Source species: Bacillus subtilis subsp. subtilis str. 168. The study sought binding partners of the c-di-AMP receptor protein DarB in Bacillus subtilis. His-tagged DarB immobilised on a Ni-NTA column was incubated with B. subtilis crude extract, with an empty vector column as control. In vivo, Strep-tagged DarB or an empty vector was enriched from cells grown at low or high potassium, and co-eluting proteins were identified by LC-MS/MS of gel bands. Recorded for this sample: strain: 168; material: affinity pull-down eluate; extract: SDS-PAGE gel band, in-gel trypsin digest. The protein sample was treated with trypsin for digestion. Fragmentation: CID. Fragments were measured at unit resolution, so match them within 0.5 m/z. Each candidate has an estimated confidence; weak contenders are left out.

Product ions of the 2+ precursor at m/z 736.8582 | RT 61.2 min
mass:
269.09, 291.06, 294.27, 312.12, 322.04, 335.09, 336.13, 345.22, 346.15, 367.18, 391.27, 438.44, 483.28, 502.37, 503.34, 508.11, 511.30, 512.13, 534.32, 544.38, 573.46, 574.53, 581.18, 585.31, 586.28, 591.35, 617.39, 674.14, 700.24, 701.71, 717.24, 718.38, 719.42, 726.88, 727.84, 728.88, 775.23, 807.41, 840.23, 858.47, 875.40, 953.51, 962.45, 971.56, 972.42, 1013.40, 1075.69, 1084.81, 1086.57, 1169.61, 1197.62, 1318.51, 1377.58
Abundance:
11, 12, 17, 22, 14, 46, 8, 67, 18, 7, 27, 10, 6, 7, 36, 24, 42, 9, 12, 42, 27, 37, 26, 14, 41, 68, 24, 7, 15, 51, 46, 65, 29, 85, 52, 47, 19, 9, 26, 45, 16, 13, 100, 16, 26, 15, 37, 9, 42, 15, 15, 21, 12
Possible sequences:
- PGNELSEEDIIEK (prob. 0.99)
PTMs: none
Formula: C62H101N15O26
Intensity explained: 24%
Bonds covered: 8 of 12
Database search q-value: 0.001
Protein match: Uncharacterized protein YxeQ (yxeQ, P54956)
Precursor neutral mass: 1471.702 Da
Residues the ladder does not order: P1-G2, E12-K13
Identified fragments: 269.09 is b3, 438.44 is y7++, 483.28 is a5, 502.37 is y4, 511.30 is b5, 512.13 is b5 13C, 581.18 is b6-NH3, 617.39 is y5, 875.40 is y7, 953.51 is b9-H2O, 962.45 is y8, 971.56 is b9, 1075.69 is y9, 1169.61 is a11, 1197.62 is b11, 1318.51 is y11